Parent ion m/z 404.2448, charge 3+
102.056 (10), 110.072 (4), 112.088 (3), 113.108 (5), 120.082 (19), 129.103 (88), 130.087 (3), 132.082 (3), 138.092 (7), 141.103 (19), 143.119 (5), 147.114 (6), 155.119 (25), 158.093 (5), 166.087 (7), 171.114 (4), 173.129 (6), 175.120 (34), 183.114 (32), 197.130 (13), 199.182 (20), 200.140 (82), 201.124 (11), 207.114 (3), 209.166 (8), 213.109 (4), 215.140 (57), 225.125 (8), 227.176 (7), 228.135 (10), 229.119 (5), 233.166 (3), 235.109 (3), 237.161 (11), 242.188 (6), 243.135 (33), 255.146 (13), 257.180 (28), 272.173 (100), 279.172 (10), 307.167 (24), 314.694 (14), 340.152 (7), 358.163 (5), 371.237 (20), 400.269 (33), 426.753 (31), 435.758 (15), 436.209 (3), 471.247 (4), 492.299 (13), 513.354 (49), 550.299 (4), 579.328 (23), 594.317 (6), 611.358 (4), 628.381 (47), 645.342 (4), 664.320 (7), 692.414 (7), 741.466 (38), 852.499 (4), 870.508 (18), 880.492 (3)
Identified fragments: 102.056 [immonium E], 112.088 [immonium R-NH3], 158.093 [y1-NH3], 175.120 [y1], 199.182 [internal LL-CO], 200.140 [a2], 201.124 [internal LD-CO], 215.140 [internal LE-CO], 225.125 [internal LE-H2O], 227.176 [internal LL], 228.135 [b2], 229.119 [internal LD], 242.188 [internal LK], 243.135 [internal LE], 255.146 [y2-NH3], 257.180 [y4++], 272.173 [y2], 314.694 [y5++], 340.152 [internal ELD-H2O], 358.163 [internal ELD], 371.237 [y6++], 400.269 [y3], 426.753 [y7-H2O++], 435.758 [y7++], 471.247 [internal LELD], 492.299 [y8++], 513.354 [y4], 611.358 [y5-NH3], 628.381 [y5], 741.466 [y6], 852.499 [y7-H2O], 870.508 [y7]
Peptide: NLLELDLKPR
Conf.: very high
PTMs: none; Molecular formula: C54H95N15O16; Calculated mass: 1209.7081 Da; Mass error: +3.7 ppm; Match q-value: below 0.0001; Protein's organism: Candida albicans; Neutral mass: 1209.713 Da; Order not fixed by the main ion series: N1-L2

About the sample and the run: In terms of species, the sample is from Candida albicans. Sample details: material: isolated mitochondria; extract: FASP trypsin digest. Protein cleavage by trypsin. Peptides were fragmented with HCD and the spectra were recorded on LTQ Orbitrap Elite.